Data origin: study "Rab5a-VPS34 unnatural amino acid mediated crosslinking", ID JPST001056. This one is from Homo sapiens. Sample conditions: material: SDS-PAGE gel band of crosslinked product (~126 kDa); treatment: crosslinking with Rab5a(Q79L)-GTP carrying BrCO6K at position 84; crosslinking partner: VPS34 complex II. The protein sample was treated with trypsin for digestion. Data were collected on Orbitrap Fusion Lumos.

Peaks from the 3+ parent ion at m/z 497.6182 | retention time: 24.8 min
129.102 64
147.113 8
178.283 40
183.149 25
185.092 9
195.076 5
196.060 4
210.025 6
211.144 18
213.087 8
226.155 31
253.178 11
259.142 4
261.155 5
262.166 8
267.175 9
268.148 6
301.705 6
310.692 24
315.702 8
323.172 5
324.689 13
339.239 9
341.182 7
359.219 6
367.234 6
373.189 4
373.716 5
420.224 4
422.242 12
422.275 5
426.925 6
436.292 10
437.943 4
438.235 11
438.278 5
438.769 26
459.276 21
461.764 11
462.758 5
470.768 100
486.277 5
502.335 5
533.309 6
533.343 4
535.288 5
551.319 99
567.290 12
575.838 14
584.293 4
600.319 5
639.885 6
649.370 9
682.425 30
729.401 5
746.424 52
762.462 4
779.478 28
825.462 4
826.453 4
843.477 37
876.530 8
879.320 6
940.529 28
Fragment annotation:
129.102 y1-H2O
147.113 y1
183.149 internal PL-CO
185.092 a2
195.076 b2-H2O
211.144 internal PL
213.087 b2
226.155 internal PK
261.155 y2
323.172 b3-H2O
324.689 b6^2
339.239 internal KPL
341.182 b3
373.189 internal PM(+15.99)K
373.716 y6^2
420.224 b4-H2O
422.242 y7^2
426.925 y11^3
436.292 internal PKPL
438.235 b4
438.769 y8-CH4SO^2
459.276 y12^3
470.768 y8^2
486.277 internal PM(+15.99)KL
502.335 y4
533.309 b5-H2O
533.343 internal PKPLP
551.319 b5
575.838 y10^2
600.319 internal PM(+15.99)KLN
639.885 y11^2
649.370 y5
682.425 y6-CH4SO
729.401 y6-NH3
746.424 y6
779.478 y7-CH4SO
826.453 y7-NH3
843.477 y7
876.530 y8-CH4SO
940.529 y8
Interpretation: DPKPLPPPM(+15.99)KLNK
Chance of being right: 0.99
Modified residues: oxidation on M9; Elemental formula: C68H115N17O18S; Calculated mass: 1489.8327 Da; Precursor mass error: +0.1 ppm; Backbone bonds with an ion: 11 of 12; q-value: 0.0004; Protein's organism: Homo sapiens; Order not fixed by the main ion series: K10-L11